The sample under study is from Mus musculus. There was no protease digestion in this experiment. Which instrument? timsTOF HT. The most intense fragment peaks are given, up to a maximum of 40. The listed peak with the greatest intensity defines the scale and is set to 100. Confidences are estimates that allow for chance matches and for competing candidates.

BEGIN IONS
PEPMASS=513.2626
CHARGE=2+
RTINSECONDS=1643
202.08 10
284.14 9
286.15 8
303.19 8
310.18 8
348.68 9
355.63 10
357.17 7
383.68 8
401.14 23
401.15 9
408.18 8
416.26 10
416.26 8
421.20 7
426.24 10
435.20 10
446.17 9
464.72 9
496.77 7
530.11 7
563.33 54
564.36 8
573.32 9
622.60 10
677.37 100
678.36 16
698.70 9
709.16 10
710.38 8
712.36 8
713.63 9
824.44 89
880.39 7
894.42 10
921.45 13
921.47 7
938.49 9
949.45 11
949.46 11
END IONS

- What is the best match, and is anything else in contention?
  1. SNFNFRQL (99%)

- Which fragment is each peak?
  y3: 416.26
y4: 563.33
y5: 677.37
y6: 824.44
y7: 938.49
b2: 202.08
b6 2+: 383.68
b7: 894.42
y7-NH3: 921.45
b4-NH3: 446.17